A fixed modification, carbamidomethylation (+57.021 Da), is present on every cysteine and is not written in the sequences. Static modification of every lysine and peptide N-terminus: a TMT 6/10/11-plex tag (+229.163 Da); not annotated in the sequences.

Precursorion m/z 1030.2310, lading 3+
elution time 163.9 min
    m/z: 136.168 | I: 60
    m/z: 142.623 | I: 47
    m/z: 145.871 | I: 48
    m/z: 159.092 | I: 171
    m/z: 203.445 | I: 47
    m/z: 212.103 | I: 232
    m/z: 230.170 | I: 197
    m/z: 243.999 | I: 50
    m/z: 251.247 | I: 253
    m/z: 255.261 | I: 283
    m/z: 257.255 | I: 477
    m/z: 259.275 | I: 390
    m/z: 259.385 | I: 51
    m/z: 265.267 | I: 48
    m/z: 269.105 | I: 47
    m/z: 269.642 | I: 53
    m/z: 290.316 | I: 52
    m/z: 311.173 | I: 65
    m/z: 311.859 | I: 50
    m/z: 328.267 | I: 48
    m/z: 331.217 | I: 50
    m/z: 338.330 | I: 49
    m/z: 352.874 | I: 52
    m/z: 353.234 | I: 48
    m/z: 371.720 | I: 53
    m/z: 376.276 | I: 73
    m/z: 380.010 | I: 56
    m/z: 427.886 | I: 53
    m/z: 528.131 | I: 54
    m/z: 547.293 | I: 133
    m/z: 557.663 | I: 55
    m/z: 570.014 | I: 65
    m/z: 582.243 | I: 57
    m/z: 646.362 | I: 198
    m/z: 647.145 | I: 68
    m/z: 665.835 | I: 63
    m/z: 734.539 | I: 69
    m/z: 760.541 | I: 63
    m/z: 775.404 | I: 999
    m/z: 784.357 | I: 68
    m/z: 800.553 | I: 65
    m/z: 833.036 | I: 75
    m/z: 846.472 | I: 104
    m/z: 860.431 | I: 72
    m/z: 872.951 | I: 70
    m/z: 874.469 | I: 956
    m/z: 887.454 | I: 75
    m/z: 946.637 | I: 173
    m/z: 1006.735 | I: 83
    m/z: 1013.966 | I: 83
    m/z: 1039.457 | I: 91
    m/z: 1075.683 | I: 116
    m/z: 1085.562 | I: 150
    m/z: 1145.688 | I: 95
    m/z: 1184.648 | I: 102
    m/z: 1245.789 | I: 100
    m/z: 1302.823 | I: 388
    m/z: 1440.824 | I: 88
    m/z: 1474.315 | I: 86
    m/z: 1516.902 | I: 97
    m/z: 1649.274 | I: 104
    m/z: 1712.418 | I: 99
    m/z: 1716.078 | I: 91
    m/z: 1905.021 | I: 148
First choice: ETSVEVPNVSWDDVGGLENVKK
Conf.: 95%
Close rivals: none close
Elemental formula: C128[13C]12H225N30[15N]3O44 | Explained intensity: 52% | Backbone bonds with an ion: 12 of 21 | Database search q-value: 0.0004 | Organism: Mytilus galloprovincialis | Observed mass: 3087.671 Da
Peak assignments:
    m/z: 136.168 | I: 60 = unknown
    m/z: 142.623 | I: 47 = unknown
    m/z: 145.871 | I: 48 = unknown
    m/z: 159.092 | I: 171 = W immonium
    m/z: 203.445 | I: 47 = unknown
    m/z: 212.103 | I: 232 = internal PN
    m/z: 230.170 | I: 197 = whole tag
    m/z: 243.999 | I: 50 = unknown
    m/z: 251.247 | I: 253 = unknown
    m/z: 255.261 | I: 283 = unknown
    m/z: 257.255 | I: 477 = unknown
    m/z: 259.275 | I: 390 = unknown
    m/z: 259.385 | I: 51 = unknown
    m/z: 265.267 | I: 48 = unknown
    m/z: 269.105 | I: 47 = unknown
    m/z: 269.642 | I: 53 = unknown
    m/z: 290.316 | I: 52 = unknown
    m/z: 311.173 | I: 65 = internal VPN
    m/z: 311.859 | I: 50 = unknown
    m/z: 328.267 | I: 48 = unknown
    m/z: 331.217 | I: 50 = a_1
    m/z: 338.330 | I: 49 = unknown
    m/z: 352.874 | I: 52 = unknown
    m/z: 353.234 | I: 48 = unknown
    m/z: 371.720 | I: 53 = unknown
    m/z: 376.276 | I: 73 = y_1
    m/z: 380.010 | I: 56 = unknown
    m/z: 427.886 | I: 53 = unknown
    m/z: 528.131 | I: 54 = unknown
    m/z: 547.293 | I: 133 = b_3
    m/z: 557.663 | I: 55 = unknown
    m/z: 570.014 | I: 65 = unknown
    m/z: 582.243 | I: 57 = unknown
    m/z: 646.362 | I: 198 = b_4
    m/z: 647.145 | I: 68 = unknown
    m/z: 665.835 | I: 63 = unknown
    m/z: 734.539 | I: 69 = unknown
    m/z: 760.541 | I: 63 = unknown
    m/z: 775.404 | I: 999 = b_5
    m/z: 784.357 | I: 68 = unknown
    m/z: 800.553 | I: 65 = unknown
    m/z: 833.036 | I: 75 = unknown
    m/z: 846.472 | I: 104 = a_6
    m/z: 860.431 | I: 72 = unknown
    m/z: 872.951 | I: 70 = unknown
    m/z: 874.469 | I: 956 = b_6
    m/z: 887.454 | I: 75 = unknown
    m/z: 946.637 | I: 173 = y_4
    m/z: 1006.735 | I: 83 = unknown
    m/z: 1013.966 | I: 83 = unknown
    m/z: 1039.457 | I: 91 = unknown
    m/z: 1075.683 | I: 116 = y_5
    m/z: 1085.562 | I: 150 = b_8
    m/z: 1145.688 | I: 95 = unknown
    m/z: 1184.648 | I: 102 = b_9
    m/z: 1245.789 | I: 100 = y_7
    m/z: 1302.823 | I: 388 = y_8
    m/z: 1440.824 | I: 88 = unknown
    m/z: 1474.315 | I: 86 = unknown
    m/z: 1516.902 | I: 97 = y_10
    m/z: 1649.274 | I: 104 = unknown
    m/z: 1712.418 | I: 99 = unknown
    m/z: 1716.078 | I: 91 = unknown
    m/z: 1905.021 | I: 148 = y_13

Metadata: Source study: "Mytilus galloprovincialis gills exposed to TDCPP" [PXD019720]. Sample source (organism): Mytilus galloprovincialis. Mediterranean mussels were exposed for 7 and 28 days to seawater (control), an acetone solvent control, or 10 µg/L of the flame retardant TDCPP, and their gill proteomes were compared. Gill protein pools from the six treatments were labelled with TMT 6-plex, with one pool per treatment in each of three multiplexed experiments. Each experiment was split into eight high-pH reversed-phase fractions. Sample conditions: run type: fraction series; material: gills; mixed conditions: control, solvent control (acetone) and TDCPP 10 µg/L at 7 and 28 days; extract: high pH reversed-phase peptide fraction; fraction: fraction 5. Digestion: trypsin. Tandem mass spectra were obtained on LTQ Orbitrap Elite.